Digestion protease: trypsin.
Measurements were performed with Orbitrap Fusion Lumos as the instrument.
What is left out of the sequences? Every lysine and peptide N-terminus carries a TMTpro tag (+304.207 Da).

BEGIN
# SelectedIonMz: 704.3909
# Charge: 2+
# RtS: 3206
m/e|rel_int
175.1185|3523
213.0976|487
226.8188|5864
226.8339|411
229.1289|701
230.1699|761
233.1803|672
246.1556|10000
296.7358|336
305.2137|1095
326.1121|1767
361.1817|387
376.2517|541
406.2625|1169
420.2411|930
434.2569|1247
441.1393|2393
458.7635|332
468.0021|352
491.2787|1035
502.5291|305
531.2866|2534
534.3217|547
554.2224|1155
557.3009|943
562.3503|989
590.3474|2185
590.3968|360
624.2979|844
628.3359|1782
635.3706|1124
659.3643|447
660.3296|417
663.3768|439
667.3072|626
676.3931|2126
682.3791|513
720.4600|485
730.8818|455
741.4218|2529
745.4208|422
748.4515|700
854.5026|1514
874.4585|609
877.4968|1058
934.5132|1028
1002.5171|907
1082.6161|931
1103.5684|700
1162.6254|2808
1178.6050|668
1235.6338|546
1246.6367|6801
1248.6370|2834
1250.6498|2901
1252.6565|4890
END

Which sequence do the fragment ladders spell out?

Precursor neutral mass is 1406.767 Da (m/z 704.3909, charge state 2+).

The y ladder begins at 19.018 (water plus a proton) and is read from the C-terminus:
y1 175.1185: +156.1007 = R
y2 246.1556: +71.0371 = A
y3 361.1817: +115.0261 = D
y5 531.2866: +170.1049 = a gap (could be A + V, or G + L/I, in either order)
y6 660.3296: +129.0430 = E
y8 874.4585: +214.1289 = a gap (could be L/I + T, in either order)
y9 1002.5171: +128.0586 = Q
Delta mass, final y ion to intact peptide (MH+): 405.26 = T with the terminal +304.21

b series, read from the N-terminus, beginning at a proton (1.007):
b1 406.2625: +405.2552 = T with the terminal +304.21
b2 534.3217: +128.0592 = Q
b3 635.3706: +101.0489 = T
b4 748.4515: +113.0809 = L/I
b5 877.4968: +129.0453 = E
b6 934.5132: +57.0164 = G
b8 1162.6254: +228.1122 = a gap (could be D + L/I, or E + V, or M + P, in either order)
Remaining mass between the last b ion and MH+ - H2O: 227.14 = a gap (could be A + R, or L/I + N, or Q + V, in either order)

Across the two ladders, b 934.5132 to the complement of y 361.1817: 113.09 = L/I

The assignment is TQTLEGLDAR, and calculation gives its mass as 1406.769 Da. These steps cannot tell L from I.

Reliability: very strong
Peak annotations: y2 (246.16) | y1 (175.12) | b8 (1162.63) | y5 (531.29) | b1 (406.26) | b3 (635.37) | intact tag (305.21) | b5 (877.50) | b6 (934.51) | y9 (1002.52) | y2-NH3 (229.13) | b4 (748.45) | y8 (874.46) | b2 (534.32) | a4 (720.46) | y6 (660.33) | y3 (361.18)